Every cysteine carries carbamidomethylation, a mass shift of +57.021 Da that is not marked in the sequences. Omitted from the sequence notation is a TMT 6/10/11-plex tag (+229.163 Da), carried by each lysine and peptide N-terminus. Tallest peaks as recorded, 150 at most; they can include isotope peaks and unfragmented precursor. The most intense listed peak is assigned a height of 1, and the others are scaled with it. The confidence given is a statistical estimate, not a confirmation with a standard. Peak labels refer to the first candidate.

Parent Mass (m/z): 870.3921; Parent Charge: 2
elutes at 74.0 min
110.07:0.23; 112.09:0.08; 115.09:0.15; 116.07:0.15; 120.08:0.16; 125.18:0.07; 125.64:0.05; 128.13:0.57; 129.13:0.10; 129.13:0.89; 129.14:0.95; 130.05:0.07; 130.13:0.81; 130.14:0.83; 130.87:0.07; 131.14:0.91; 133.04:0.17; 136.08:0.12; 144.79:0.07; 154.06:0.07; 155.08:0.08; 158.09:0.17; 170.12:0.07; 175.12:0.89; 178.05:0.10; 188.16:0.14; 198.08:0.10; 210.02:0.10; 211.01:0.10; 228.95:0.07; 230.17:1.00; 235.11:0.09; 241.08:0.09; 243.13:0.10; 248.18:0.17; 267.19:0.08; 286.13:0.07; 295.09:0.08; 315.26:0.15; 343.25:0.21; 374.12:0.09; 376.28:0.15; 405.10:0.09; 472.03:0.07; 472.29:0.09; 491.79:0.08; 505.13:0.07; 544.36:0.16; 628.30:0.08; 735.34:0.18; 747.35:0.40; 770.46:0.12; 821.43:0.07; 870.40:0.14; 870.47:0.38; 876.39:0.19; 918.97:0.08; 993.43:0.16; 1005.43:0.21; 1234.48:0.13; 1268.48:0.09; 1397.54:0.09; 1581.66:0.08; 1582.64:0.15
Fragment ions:
ion	m/z
y1 +R	175.12
y6	735.34
y8 +EE	993.43
y10 +CD	1268.48
y11 +E	1397.54
b1 +L	343.25
b2 +E	472.29
b4 +CD	747.35
b5 +E	876.39
b6 +E	1005.43
y1-NH3	158.09
b8-H2O	1234.48
a1	315.26
int(DEE)	374.12
int(ECD)	405.10
R-NH3 immonium	112.09
C(cam) immonium	133.04
tag ion	230.17
tag reporter	128.13
tag reporter	129.13
tag reporter	129.13
tag reporter	129.14
tag reporter	130.13
tag reporter	130.14
tag reporter	131.14
Matches:
  LECDEECSALER, probability 99%
Mods: only the fixed ones
Formula: C66[13C]4H115N18[15N]O28S2
Precursor error: -0.5 ppm
Backbone bonds with an ion: 6 of 11
Source protein: Transcriptional repressor NF-X1 (NFX1, Q12986)
Organism: Homo sapiens
Precursor neutral mass: 1738.770 Da

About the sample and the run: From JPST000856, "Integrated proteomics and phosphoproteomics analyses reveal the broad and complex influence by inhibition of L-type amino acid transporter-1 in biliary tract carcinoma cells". Species of origin: Homo sapiens. Experimental condition: strain: KKU-100; material: biliary tract cancer cells; extract: whole proteome. The peptides come from proteins digested with trypsin. Acquired on Q Exactive.